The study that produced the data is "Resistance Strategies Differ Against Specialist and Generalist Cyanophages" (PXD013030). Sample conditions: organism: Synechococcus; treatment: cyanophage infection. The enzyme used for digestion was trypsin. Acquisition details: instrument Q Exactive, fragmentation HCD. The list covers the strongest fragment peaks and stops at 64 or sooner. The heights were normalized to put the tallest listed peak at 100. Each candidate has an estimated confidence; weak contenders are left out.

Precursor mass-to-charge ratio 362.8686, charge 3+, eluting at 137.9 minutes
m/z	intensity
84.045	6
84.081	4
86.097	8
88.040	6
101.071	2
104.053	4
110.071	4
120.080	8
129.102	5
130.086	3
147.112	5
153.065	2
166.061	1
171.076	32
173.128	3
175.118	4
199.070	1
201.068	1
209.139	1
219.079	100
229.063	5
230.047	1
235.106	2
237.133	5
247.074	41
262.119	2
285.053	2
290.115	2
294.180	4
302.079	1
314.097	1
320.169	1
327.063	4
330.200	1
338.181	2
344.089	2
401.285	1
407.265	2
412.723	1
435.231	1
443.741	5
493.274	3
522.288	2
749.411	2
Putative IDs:
* TVHVQDLFK | 0.99
PTMs: none; Molecular formula: C50H79N13O14; Error: -2.7 ppm; Bond coverage: 7 of 8; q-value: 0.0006
Explained peaks:
Imm-L/I	86.097
Imm-F	120.080
Imm-Q-NH3	84.045
Imm-D	88.040
y1	147.112
y7²⁺	443.741
y1-H2O	129.102
Imm-H	110.071
Imm-K-NH3	84.081
y2	294.180
y8²⁺	493.274
y1-NH3	130.086
a2	173.128
y6	749.411
y4	522.288
b3	338.181
y3	407.265
Imm-Q	101.071
b3-H2O	320.169
y7-NH3²⁺	435.231